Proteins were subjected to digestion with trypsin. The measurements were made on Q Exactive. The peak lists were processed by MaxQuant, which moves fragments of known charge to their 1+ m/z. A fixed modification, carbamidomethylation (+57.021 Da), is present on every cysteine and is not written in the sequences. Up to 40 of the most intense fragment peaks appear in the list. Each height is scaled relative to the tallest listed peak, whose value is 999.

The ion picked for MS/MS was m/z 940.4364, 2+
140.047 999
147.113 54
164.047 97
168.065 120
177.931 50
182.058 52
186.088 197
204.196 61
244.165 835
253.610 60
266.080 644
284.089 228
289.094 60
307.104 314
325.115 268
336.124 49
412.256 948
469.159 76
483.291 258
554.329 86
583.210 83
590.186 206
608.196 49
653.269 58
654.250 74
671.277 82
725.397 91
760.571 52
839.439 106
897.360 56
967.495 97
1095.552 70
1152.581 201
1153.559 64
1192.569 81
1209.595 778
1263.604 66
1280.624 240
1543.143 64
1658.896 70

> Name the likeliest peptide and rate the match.
  NAADNNAGGQQNGNAAPAPK, high, 99%

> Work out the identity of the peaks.
412.26 y4
244.17 y2
1209.60 y13
483.29 y5
1280.62 y14
1152.58 y12
186.09 b2
839.44 y9
967.50 y10
725.40 y8
554.33 y6
583.21 b6-NH3
671.28 b7
1192.57 y13-NH3
469.16 b5-NH3
654.25 b7-NH3
1095.55 y11
1263.60 y14-NH3
653.27 b7-H2O
147.11 y1

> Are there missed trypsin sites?
Missed cleavages: none.

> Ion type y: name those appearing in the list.
y1, y2, y4, y5, y6, y8, y9, y10, y11, y12, y13 and y14.